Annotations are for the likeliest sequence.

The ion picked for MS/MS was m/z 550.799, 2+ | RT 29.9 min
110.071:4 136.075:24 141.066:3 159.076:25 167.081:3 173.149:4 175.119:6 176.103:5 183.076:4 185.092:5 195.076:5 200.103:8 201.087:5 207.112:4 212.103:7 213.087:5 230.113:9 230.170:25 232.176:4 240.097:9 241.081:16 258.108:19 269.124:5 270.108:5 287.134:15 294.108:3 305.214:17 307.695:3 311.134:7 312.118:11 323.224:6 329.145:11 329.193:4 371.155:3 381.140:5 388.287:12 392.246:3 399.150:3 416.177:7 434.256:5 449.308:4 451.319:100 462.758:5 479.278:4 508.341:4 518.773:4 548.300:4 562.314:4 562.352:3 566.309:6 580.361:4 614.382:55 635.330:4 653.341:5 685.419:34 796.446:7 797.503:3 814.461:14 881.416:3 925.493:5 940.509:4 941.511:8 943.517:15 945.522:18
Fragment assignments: 136.075 = Y immonium, 141.066 = b2-H2O, 159.076 = b2, 183.076 = int. EA-H2O, 200.103 = int. AQ, 201.087 = int. EA, 230.113 = int. QE-CO, 240.097 = int. QE-H2O, 258.108 = int. QE, 269.124 = b3-H2O, 270.108 = b3-NH3, 287.134 = b3, 305.214 = whole tag, 311.134 = int. AQE-H2O, 329.145 = int. AQE, 399.150 = b4-NH3, 416.177 = b4, 451.319 = y1, 462.758 = y5-H2O++, 614.382 = y2, 685.419 = y3, 796.446 = y4-H2O, 814.461 = y4, 925.493 = y5-NH3
Interpretation: SAQEAYK[+304.2071] [98%]
PTMs: a TMTpro tag on K7
Molecular formula: C42[13C]7H78N10[15N]2O16
Calculated monoisotopic mass: 1099.5834 Da
Explained intensity: 62%
Bond coverage: 5 of 6
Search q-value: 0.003
Protein: ATP-dependent RNA helicase DDX18 (Ddx18, Q8K363)
Location: 568-574
Protein's organism: Mus musculus
Measured neutral mass: 1099.583 Da
Order not shown by the fragments: S1-A2

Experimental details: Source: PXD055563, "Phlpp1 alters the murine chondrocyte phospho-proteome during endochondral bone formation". The origin of the sample is Mus musculus. Conditions of this sample: material: chondrocytes; extract: total protein (unenriched); fraction: 11. The digesting enzyme was trypsin. Acquired on Orbitrap Fusion Lumos.